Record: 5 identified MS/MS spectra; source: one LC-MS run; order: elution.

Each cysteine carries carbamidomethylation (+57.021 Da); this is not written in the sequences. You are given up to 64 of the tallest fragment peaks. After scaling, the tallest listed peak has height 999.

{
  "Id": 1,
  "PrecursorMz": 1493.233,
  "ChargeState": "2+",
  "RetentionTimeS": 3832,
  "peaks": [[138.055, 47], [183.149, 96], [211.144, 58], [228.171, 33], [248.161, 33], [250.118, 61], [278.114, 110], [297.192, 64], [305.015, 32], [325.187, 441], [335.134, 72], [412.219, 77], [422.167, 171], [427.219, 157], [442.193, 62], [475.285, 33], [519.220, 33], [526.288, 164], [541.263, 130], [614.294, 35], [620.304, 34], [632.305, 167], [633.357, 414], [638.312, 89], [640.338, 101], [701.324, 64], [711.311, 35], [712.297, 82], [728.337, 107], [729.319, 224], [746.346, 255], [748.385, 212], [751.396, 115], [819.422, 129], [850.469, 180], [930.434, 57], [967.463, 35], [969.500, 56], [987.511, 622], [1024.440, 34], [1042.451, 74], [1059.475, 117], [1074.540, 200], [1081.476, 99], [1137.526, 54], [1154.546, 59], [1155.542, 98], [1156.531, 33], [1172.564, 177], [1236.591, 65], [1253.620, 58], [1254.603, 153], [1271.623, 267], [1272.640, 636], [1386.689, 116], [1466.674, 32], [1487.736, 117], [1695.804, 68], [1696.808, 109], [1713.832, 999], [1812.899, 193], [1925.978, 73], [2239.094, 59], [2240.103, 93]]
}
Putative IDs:
  NYGSPINPSEIVPETNPTSPAADGTQVTK as its M+1 isotope (prob. 0.90)
Fragment ions: y2 = 248.161 | y4 = 475.285 | y6 = 633.357 | y7 = 748.385 | y8 = 819.422 | y10 = 987.511 | y11 = 1074.540 | y13 = 1272.640 | y14 = 1386.689 | y15 = 1487.736 | y17 = 1713.832 | y18 = 1812.899 | y19 = 1925.978 | y22 = 2239.094 | b2 = 278.114 | b3 = 335.134 | b4 = 422.167 | b5 = 519.220 | b6 = 632.305 | b7 = 746.346 | b9 = 930.434 | b10 = 1059.475 | b11 = 1172.564 | b12 = 1271.623 | y10-H2O = 969.500 | y17-NH3 = 1696.808 | b6-H2O = 614.294 | b7-H2O = 728.337 | b7-NH3 = 729.319 | b10-NH3 = 1042.451 | b11-H2O = 1154.546 | b11-NH3 = 1155.542 | b12-H2O = 1253.620 | b12-NH3 = 1254.603 | a2 = 250.118 | internal-PI-CO = 183.149 | internal-PI = 211.144 | internal-PIN = 325.187 | internal-SPIN = 412.219 | internal-PSEI = 427.219 | internal-PETN = 442.193 | internal-PSEIV = 526.288 | internal-PINPSE = 638.312 | y22 M+1 = 2240.103

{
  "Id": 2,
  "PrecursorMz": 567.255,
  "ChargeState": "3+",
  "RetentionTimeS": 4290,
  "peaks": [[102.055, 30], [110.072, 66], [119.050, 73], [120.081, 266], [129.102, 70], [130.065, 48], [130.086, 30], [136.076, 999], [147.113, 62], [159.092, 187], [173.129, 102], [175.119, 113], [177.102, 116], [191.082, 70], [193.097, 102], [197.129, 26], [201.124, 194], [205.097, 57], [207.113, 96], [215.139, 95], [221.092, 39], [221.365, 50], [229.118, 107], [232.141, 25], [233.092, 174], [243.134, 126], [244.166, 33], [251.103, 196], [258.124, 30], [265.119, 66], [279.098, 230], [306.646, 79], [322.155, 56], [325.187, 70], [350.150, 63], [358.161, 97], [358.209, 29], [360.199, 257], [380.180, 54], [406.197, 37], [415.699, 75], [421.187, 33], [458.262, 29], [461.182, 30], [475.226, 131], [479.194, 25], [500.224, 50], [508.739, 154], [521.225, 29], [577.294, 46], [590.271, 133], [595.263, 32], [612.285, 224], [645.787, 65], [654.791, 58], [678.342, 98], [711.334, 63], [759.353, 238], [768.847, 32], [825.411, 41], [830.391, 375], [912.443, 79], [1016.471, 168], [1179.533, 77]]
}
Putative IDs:
  YDLEYWAFHDGQR (prob. 0.99)
Fragment ions: y1 = 175.119 | y3 = 360.199 | y4 = 475.226 | y5 = 612.285 | y5++ = 306.646 | y6 = 759.353 | y6++ = 380.180 | y7 = 830.391 | y7++ = 415.699 | y8 = 1016.471 | y8++ = 508.739 | y9 = 1179.533 | y9++ = 590.271 | y10++ = 654.791 | y11++ = 711.334 | y12++ = 768.847 | b2 = 279.098 | b4 = 521.225 | y5-NH3 = 595.263 | y8-NH3++ = 500.224 | y10-H2O++ = 645.787 | a2 = 251.103 | internal-DL-CO = 201.124 | internal-LE-CO = 215.139 | internal-DL = 229.118 | internal-LE = 243.134 | internal-WA = 258.124 | internal-YW-CO = 322.155 | internal-YW = 350.150 | internal-DLE = 358.161 | internal-LEY = 406.197 | internal-YWA = 421.187 | internal-EYW-H2O = 461.182 | internal-EYW = 479.194 | Imm-E = 102.055 | Imm-H = 110.072 | Imm-F = 120.081 | Imm-Y = 136.076 | Imm-W = 159.092

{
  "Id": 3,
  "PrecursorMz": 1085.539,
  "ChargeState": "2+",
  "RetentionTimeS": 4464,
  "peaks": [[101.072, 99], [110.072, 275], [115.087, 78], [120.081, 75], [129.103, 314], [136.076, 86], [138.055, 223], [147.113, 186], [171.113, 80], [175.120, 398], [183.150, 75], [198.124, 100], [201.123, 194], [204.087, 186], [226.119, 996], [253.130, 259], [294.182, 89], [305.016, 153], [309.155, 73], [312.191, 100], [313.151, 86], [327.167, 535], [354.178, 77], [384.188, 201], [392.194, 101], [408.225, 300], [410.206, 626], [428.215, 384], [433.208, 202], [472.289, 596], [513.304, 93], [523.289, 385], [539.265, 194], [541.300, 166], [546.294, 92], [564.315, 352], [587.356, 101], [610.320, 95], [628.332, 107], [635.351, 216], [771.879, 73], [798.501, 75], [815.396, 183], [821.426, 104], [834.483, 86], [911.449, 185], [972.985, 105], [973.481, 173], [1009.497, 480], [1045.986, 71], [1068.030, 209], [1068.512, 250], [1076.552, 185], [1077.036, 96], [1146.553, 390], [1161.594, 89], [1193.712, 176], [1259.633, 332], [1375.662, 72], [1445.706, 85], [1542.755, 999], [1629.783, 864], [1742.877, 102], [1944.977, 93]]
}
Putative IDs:
  PQTTISPADLHGMWYPTVR (prob. 0.99)
Fragment ions: y1 = 175.120 | y4 = 472.289 | y5 = 635.351 | y6 = 821.426 | y8 = 1009.497 | y9 = 1146.553 | y10 = 1259.633 | y12 = 1445.706 | y13 = 1542.755 | y13++ = 771.879 | y14 = 1629.783 | y14++ = 815.396 | y15 = 1742.877 | y17 = 1944.977 | y17++ = 972.985 | b2 = 226.119 | b3 = 327.167 | b4 = 428.215 | b5 = 541.300 | b6 = 628.332 | b9 = 911.449 | b11 = 1161.594 | b3-H2O = 309.155 | b4-H2O = 410.206 | b5-H2O = 523.289 | b6-H2O = 610.320 | a2 = 198.124 | a5 = 513.304 | p-NH3++ = 1077.036 | internal-IS = 201.123 | Imm-Q = 101.072 | Imm-H = 110.072 | Imm-Y = 136.076 | y17++ M+1 = 973.481

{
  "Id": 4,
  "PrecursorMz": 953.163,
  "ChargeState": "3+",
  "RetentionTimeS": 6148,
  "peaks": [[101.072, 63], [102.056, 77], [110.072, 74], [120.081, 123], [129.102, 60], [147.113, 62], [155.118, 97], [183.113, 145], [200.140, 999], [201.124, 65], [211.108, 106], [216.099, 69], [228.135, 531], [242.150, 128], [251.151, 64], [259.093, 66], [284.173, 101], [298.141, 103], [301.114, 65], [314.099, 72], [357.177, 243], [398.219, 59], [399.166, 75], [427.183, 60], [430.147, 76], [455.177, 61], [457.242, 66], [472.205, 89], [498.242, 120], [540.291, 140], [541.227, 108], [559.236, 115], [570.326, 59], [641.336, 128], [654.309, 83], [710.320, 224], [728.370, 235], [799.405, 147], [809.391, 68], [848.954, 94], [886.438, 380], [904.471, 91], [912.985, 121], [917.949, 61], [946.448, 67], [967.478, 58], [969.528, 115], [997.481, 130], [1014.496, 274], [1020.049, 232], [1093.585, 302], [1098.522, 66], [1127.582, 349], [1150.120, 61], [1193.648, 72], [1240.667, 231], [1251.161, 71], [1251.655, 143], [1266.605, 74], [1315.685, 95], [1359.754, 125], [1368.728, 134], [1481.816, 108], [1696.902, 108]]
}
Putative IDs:
  NLEDSLFTLQSQLQLLQSASTGAQHK (prob. 0.99)
Fragment ions: y1 = 147.113 | y2 = 284.173 | y5 = 540.291 | y6 = 641.336 | y7 = 728.370 | y8 = 799.405 | y9 = 886.438 | y10 = 1014.496 | y11 = 1127.582 | y12 = 1240.667 | y13 = 1368.728 | y14 = 1481.816 | y16 = 1696.902 | y16++ = 848.954 | y17++ = 912.985 | y18++ = 969.528 | y19++ = 1020.049 | y20++ = 1093.585 | y21++ = 1150.120 | y22++ = 1193.648 | y23++ = 1251.161 | y24++ = 1315.685 | b2 = 228.135 | b3 = 357.177 | b4 = 472.205 | b5 = 559.236 | y1-H2O = 129.102 | y10-NH3 = 997.481 | y17-NH3++ = 904.471 | b2-NH3 = 211.108 | b4-NH3 = 455.177 | b5-H2O = 541.227 | b6-H2O = 654.309 | a2 = 200.140 | internal-SL-H2O = 183.113 | internal-SL = 201.124 | internal-QS = 216.099 | internal-LQ = 242.150 | internal-LQSQ = 457.242 | Imm-Q = 101.072 | Imm-E = 102.056 | Imm-H = 110.072 | Imm-F = 120.081 | y23++ M+1 = 1251.655

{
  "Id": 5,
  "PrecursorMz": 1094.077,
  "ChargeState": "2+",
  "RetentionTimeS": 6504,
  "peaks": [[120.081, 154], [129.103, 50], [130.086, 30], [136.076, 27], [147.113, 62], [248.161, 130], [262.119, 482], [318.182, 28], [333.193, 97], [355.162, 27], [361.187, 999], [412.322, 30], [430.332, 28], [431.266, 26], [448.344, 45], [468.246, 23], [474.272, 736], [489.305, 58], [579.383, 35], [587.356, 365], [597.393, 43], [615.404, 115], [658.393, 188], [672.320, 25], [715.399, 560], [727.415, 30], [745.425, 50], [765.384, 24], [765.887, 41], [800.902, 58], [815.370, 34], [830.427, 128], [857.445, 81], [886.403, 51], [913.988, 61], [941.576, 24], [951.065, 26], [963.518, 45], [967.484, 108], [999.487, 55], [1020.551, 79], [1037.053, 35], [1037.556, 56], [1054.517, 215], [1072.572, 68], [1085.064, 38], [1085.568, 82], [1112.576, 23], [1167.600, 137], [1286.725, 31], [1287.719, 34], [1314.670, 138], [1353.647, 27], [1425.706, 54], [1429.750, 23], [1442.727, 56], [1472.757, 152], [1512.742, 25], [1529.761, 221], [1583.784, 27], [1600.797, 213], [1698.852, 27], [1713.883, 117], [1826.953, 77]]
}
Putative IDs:
  [+43.0058]-AFVILASQFLSHDPEQLTK (prob. 0.99)
Fragment ions: y1 = 147.113 | y2 = 248.161 | y4 = 489.305 | y6 = 715.399 | y7 = 830.427 | y8 = 967.484 | y9 = 1054.517 | y10 = 1167.600 | y11 = 1314.670 | y12 = 1442.727 | y13 = 1529.761 | y13++ = 765.384 | y14 = 1600.797 | y14++ = 800.902 | y15 = 1713.883 | y15++ = 857.445 | y16 = 1826.953 | y16++ = 913.988 | y17++ = 963.518 | y18++ = 1037.053 | b2 = 262.119 | b3 = 361.187 | b4 = 474.272 | b5 = 587.356 | b6 = 658.393 | b7 = 745.425 | b9 = 1020.551 | b13 = 1472.757 | b15 = 1698.852 | y1-H2O = 129.103 | y1-NH3 = 130.086 | y12-NH3 = 1425.706 | y13-NH3 = 1512.742 | y14-NH3 = 1583.784 | b7-H2O = 727.415 | a3 = 333.193 | p-H2O++ = 1085.064 | p-NH3++ = 1085.568 | internal-PEQ = 355.162 | internal-PEQL = 468.246 | Imm-F = 120.081 | y13++ M+1 = 765.887 | y18++ M+1 = 1037.556

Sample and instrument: The analysed material came from Homo sapiens. Sample conditions: material: kidney tissue; method: LC-MS/MS, Q Exactive HF. Digested with trypsin. The data were collected using HCD fragmentation.